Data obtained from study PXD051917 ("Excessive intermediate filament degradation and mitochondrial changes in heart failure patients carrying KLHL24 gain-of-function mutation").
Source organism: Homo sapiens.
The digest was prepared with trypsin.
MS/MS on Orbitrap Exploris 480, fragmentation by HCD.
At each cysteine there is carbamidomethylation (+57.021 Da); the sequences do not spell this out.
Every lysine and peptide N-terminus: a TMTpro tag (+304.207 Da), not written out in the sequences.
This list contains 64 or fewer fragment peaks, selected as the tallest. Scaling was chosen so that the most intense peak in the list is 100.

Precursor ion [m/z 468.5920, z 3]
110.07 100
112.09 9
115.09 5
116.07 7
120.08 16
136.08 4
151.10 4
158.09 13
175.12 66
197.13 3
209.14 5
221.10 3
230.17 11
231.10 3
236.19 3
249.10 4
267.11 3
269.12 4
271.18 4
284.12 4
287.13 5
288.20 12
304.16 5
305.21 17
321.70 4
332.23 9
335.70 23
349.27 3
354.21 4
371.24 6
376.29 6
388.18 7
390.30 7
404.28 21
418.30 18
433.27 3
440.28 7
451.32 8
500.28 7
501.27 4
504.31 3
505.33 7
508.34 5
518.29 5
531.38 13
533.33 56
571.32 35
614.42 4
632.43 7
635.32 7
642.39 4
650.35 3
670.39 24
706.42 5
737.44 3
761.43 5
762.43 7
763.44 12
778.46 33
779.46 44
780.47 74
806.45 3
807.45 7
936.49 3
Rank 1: VEHVAEM[+15.9949]LR
Confidence: 99%
Precursor error: -1.5 ppm
Explained intensity: 53%
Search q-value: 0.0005
Species: Homo sapiens
Order not shown by the fragments: A5-M7
Labelled peaks: 175.12 y1; 288.20 y2; 635.32 y5; 404.28 b1; 533.33 b2; 670.39 b3; 335.70 b3^2; 158.09 y1-17; 271.18 y2-17; 371.24 y3-64; 500.28 y4-64; 571.32 y5-64; 807.45 y7-64; 936.49 y8-64; 376.29 a1; 505.33 a2; 642.39 a3; 249.10 int. EH-18; 267.11 int. EH; 110.07 immonium H; 112.09 immonium R-17; 305.21 whole tag